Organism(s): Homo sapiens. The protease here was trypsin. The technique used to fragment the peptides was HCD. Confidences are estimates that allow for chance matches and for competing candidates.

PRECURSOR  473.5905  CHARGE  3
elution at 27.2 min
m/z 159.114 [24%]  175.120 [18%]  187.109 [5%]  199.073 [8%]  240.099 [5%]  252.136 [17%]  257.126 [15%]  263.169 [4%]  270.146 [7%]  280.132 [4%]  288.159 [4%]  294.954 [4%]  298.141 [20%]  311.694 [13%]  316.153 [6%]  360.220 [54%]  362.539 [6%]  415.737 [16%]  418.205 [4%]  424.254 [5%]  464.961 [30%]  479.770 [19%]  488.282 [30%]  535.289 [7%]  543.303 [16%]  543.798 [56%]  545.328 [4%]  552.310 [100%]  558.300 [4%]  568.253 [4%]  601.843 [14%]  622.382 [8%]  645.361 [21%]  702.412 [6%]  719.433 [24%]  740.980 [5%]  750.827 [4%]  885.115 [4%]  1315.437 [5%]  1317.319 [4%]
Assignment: [+42.0106]-SSVQQQPPPPRR
ID confidence: high, 99%
Formula: C60H99N21O19
Precursor mass error: +5.0 ppm
Explained intensity: 78%
Backbone bonds with an ion: 9 of 11
Source protein: Actin nucleation-promoting factor WASL (WASL, O00401)
Residues whose order the peaks leave open: P9-R11
Assignments: 175.12 is y1+, 263.17 is y4++, 622.38 is y5+, 311.69 is y5++, 719.43 is y6+, 360.22 is y6++, 424.25 is y7++, 488.28 is y8++, 552.31 is y9++, 601.84 is y10++, 645.36 is y11++, 316.15 is b3+, 702.41 is y6-NH3+, 415.74 is y7-NH3++, 479.77 is y8-NH3++, 543.80 is y9-NH3++, 199.07 is b2-H2O+, 298.14 is b3-H2O+, 288.16 is a3+, 159.11 is internal SV-CO, 187.11 is internal SV, 257.13 is internal QQ